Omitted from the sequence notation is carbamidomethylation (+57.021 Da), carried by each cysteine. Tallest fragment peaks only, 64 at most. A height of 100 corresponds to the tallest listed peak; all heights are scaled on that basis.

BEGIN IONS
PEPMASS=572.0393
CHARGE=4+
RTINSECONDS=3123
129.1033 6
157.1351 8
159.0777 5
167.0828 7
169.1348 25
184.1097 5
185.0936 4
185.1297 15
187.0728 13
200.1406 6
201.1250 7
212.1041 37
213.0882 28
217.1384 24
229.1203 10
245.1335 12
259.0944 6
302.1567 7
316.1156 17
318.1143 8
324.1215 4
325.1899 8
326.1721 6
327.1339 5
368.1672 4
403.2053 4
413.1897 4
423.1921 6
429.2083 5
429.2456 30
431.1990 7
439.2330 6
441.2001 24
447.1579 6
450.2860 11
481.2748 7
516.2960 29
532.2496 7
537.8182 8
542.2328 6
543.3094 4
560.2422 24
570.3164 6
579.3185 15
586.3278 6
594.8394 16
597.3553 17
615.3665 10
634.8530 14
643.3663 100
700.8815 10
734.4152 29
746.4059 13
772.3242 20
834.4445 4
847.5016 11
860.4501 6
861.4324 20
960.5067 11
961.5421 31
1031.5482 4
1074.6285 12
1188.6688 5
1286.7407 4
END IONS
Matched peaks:
ion	m/z
y3+ +FRK	450.2860
y4+ +F	597.3553
y5+ +H	734.4152
y6+ +L	847.5016
y7+ +N	961.5421
y7++	481.2748
y8+ +I	1074.6285
y8++	537.8182
y9+ +N	1188.6688
y9++	594.8394
y10++ +P	643.3663
y10+++	429.2456
y11++ +D	700.8815
b2+ +LM	245.1335
b3+ +G	302.1567
b4+ +E	431.1990
b5+ +E	560.2422
b7+ +PD	772.3242
y1-H2O+	129.1033
y9-NH3++	586.3278
y10-NH3++	634.8530
b4-H2O+	413.1897
b5-H2O+	542.2328
a2+	217.1384
a4+	403.2053
a5+	532.2496
internal GE-CO	159.0777
internal PN-CO	184.1097
internal PD-CO	185.0936
internal GE	187.0728
internal DL-CO	201.1250
internal PN	212.1041
internal PD	213.0882
internal DL	229.1203
internal EE	259.0944
internal GEE	316.1156
internal MGE	318.1143
internal PNI	325.1899
internal PDL	326.1721
internal DPN	327.1339
internal PNIN	439.2330
internal PDLD	441.2001
internal MGEE	447.1579
Suggested sequence: LMGEEPDLDPNINLHFFRK
Reliability: confident, 99%
Alternatives: none
Error: -1.3 ppm
Explained intensity: 75%
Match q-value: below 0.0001
Protein: ubiquitinyl hydrolase 1 (LOC113492721, A0A7E5VD15)

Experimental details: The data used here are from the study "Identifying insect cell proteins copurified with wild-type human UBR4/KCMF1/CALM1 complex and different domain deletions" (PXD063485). Source species: Trichoplusia ni. Digestion was done with trypsin. Precursors were fragmented using HCD; instrument: Orbitrap Exploris 480.